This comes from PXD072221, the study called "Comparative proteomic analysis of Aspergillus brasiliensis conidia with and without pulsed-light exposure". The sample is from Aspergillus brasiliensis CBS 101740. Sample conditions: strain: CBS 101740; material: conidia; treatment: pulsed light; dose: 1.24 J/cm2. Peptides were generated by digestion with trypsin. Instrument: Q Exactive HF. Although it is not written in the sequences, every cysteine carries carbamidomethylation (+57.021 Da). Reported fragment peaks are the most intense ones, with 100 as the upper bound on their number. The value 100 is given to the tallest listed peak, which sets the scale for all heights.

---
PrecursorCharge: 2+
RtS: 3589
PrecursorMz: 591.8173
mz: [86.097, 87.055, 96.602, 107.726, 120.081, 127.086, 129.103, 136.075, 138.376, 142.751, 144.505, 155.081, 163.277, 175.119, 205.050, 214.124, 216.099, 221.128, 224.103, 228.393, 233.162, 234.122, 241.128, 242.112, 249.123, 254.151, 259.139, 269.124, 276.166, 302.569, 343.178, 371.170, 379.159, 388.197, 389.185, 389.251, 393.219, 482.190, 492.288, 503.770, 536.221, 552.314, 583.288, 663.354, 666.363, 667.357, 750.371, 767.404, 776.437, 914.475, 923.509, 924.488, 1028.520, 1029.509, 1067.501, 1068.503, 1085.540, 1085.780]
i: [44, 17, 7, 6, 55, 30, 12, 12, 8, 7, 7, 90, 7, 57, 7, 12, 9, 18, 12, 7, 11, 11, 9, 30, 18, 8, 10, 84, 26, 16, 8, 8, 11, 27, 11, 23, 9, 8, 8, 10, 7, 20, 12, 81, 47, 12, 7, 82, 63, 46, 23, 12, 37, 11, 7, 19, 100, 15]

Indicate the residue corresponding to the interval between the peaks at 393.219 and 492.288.
The gap is 99.069, which matches valine (V), residue mass 99.068.

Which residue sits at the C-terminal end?
The residue is arginine (R).

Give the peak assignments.
86.097 is immonium L/I; 87.055 is immonium N; 120.081 is immonium F; 175.119 is y1; 242.112 is b3-H2O; 389.185 is b4-H2O; 393.219 is y3; 492.288 is y4; 503.770 is y9-H2O++; 663.354 is y6; 776.437 is y7; 923.509 is y8

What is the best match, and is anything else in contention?
ASTFIGNVFAR
Reliability: very strong
Alternatives: none

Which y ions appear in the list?
y1, y3, y4, y6, y7 and y8.